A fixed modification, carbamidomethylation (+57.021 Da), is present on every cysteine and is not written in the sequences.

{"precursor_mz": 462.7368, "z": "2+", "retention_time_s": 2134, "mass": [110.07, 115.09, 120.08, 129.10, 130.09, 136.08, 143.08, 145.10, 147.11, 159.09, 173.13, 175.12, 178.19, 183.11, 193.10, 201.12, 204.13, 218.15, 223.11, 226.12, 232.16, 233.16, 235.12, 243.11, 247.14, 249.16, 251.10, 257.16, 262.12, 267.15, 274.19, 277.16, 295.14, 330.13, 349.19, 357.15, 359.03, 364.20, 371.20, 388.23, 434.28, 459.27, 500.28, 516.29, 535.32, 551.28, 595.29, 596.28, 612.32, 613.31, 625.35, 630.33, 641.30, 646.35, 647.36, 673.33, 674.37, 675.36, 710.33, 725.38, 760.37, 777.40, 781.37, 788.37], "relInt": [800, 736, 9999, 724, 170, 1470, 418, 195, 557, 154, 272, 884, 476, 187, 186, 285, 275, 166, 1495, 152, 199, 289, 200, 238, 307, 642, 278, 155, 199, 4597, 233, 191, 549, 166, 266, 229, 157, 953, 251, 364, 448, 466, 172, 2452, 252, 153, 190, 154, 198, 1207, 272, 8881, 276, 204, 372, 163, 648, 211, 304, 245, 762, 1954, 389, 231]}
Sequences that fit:
1) FFNGANVR, 0.99
Monoisotopic mass: 923.4613 Da | Precursor mass error: -2.5 ppm | Share of listed intensity explained: 66% | Cleavages seen: 7 of 7 | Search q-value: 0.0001 | Protein's organism: Homo sapiens
Fragment annotation: 175.12 = y1; 274.19 = y2; 388.23 = y3; 459.27 = y4; 516.29 = y5; 630.33 = y6; 777.40 = y7; 295.14 = b2; 257.16 = y2-NH3; 371.20 = y3-NH3; 613.31 = y6-NH3; 760.37 = y7-NH3; 267.15 = a2; 243.11 = internal NGA; 262.12 = internal FN; 357.15 = internal NGAN; 120.08 = immonium F

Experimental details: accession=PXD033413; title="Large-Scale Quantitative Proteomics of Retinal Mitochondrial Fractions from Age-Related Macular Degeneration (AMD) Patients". The sample was obtained from Homo sapiens. Experimental condition: material: retinal pigment epithelium, organelle-enriched fraction; clinical group: early AMD (Minnesota Grading System stage 2). The protease here was trypsin. Recorded on Orbitrap Fusion Lumos.